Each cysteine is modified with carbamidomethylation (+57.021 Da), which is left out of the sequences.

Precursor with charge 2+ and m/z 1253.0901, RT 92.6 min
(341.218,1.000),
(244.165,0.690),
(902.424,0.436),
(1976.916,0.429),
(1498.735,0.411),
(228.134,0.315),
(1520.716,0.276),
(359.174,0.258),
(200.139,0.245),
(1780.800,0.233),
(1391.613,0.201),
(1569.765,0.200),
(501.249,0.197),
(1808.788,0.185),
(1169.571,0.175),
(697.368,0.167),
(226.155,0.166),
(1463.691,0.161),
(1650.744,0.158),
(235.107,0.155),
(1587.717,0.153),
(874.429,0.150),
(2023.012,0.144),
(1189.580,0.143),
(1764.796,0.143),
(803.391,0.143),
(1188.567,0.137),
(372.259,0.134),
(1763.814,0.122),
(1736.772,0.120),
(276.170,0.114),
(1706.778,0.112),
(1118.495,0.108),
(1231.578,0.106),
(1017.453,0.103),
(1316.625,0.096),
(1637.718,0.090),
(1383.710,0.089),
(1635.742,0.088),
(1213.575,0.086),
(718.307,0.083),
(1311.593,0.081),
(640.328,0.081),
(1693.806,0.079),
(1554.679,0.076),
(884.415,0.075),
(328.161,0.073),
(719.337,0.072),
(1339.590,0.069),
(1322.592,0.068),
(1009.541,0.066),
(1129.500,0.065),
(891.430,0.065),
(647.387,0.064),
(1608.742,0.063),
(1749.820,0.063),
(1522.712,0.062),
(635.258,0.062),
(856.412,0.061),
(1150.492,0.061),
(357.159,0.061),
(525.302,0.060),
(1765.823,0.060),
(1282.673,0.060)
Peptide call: NLMQPSAGWGFGAPAETAPVCPPK with a sodium ion in place of a proton (+21.982 Da); the site is not settled
Conf.: strong
Not ruled out: nothing close
From protein: Uncharacterized protein (g.33576, A0A1B6GL70); Measured neutral mass: 2504.166 Da
Fragment annotation: 200.139 (a(2)); 226.155 (y(2)-H2O); 228.134 (b(2)); 244.165 (y(2)); 341.218 (y(3)); 357.159 (int MQP); 359.174 (b(3)); 501.249 (y(4)); 697.368 (y(6)); 1188.567 (y(11)); 1189.580 (y(11) M+1); 1316.625 (y(13)); 1463.691 (y(14)); 1520.716 (y(15)); 1763.814 (y(17)); 1780.800 (a(18)); 1808.788 (b(18))

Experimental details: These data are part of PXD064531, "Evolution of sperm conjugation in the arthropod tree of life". Experimental condition: organism: Cuerna striata; material: spermatostyles (pooled from several males); extract: SDS-PAGE gel slice, in-gel tryptic digest; fraction: gel slice 2. Protein cleavage by trypsin. Spectrometer: Orbitrap Fusion Lumos.